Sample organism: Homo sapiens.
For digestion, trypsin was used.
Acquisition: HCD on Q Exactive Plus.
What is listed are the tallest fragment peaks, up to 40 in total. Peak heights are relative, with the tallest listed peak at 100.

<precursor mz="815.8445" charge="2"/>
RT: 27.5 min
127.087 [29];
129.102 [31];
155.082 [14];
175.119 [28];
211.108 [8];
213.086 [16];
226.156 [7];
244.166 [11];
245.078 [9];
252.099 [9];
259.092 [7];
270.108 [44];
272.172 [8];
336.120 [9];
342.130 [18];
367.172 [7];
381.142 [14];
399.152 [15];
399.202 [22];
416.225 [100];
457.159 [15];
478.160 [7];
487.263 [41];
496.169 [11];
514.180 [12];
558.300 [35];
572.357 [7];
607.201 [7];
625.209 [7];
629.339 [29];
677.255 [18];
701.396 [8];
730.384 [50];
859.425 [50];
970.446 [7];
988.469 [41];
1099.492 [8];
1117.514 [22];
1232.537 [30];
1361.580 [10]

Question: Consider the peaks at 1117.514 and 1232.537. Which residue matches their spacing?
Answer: Peak-to-peak difference 115.023; matches aspartate (D), residue mass 115.027.

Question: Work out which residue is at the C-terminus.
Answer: R, arginine.

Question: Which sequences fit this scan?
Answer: GPDEDEEETAAAPGSR [confident]

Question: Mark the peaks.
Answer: 175.12 y1 | 416.23 y4 | 487.26 y5 | 558.30 y6 | 629.34 y7 | 730.38 y8 | 859.43 y9 | 988.47 y10 | 1117.51 y11 | 1232.54 y12 | 1361.58 y13 | 155.08 b2 | 270.11 b3 | 399.15 b4 | 514.18 b5 | 399.20 y4-NH3 | 1099.49 y11-H2O | 252.10 b3-H2O | 381.14 b4-H2O | 496.17 b5-H2O | 625.21 b6-H2O | 127.09 a2 | 213.09 int PD | 245.08 int DE | 259.09 int EE | 342.13 int PDE | 457.16 int PDED

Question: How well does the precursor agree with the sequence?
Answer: Error -0.6 ppm vs. calculated m/z 815.8450.